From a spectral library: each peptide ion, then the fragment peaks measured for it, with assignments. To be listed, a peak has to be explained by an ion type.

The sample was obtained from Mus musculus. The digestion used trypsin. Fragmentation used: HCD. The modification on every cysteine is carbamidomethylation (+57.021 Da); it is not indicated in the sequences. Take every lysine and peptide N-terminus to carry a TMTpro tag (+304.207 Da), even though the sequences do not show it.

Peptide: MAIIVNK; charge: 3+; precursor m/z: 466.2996
185.165 / 5 = internal-IV-CO, 213.160 / 2 = internal-IV, 214.119 / 3 = internal-VN, 283.185 / 2 = y2(2+)
305.214 / 8 = tag ion, 408.260 / 1 = a1, 436.255 / 12 = b1, 451.320 / 26 = y1
479.297 / 2 = a2, 507.292 / 53 = b2, 547.356 / 1 = y2-H2O, 548.336 / 11 = y2-NH3
565.362 / 62 = y2, 592.381 / 9 = a3, 620.375 / 100 = b3, 647.404 / 4 = y3-NH3
664.431 / 26 = y3, 705.464 / 3 = a4, 733.459 / 50 = b4, 777.515 / 3 = y4
832.529 / 3 = b5
Confidence: high

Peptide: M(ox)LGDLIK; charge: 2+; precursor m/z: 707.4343
305.214 / 5 = tag ion, 388.252 / 4 = y4-NH3(2+), 451.321 / 19 = y1, 452.250 / 6 = b1
501.336 / 3 = b2-CH4SO, 564.405 / 6 = y2, 673.385 / 15 = b4-CH4SO, 675.437 / 100 = parent-CH4SO(2+)
677.489 / 13 = y3, 737.383 / 7 = b4, 786.469 / 8 = b5-CH4SO, 792.516 / 3 = y4
849.537 / 9 = y5, 850.467 / 4 = b5, 899.553 / 11 = b6-CH4SO, 962.623 / 7 = y6
963.552 / 4 = b6
Confidence: high

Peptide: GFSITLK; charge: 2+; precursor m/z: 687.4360
305.214 / 39 = tag ion, 362.236 / 38 = b1, 451.320 / 100 = y1, 481.310 / 14 = a2
509.304 / 44 = b2, 564.404 / 56 = y2, 596.336 / 54 = b3, 665.453 / 95 = y3
678.431 / 22 = parent-H2O(2+), 681.425 / 24 = a4, 691.410 / 15 = b4-H2O, 709.420 / 76 = b4
778.536 / 28 = y4, 792.457 / 18 = b5-H2O, 810.468 / 85 = b5, 865.568 / 45 = y5
895.559 / 10 = a6, 905.541 / 32 = b6-H2O, 923.551 / 67 = b6, 1012.637 / 28 = y6
Confidence: high

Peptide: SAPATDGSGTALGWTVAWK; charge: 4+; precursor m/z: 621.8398
159.091 / 49 = imm W, 305.215 / 7 = tag ion, 310.691 / 11 = y2-NH3(2+), 319.204 / 6 = y2(2+)
392.247 / 10 = b1, 451.320 / 100 = y1, 463.284 / 56 = b2, 631.373 / 53 = b4
637.399 / 100 = y2, 708.435 / 63 = y3, 714.412 / 6 = b5-H2O, 732.418 / 19 = b5
807.503 / 15 = y4, 847.447 / 15 = b6, 904.471 / 5 = b7, 908.552 / 12 = y5
991.500 / 7 = b8, 1151.646 / 5 = y7, 1202.598 / 5 = b11-H2O
Confidence: high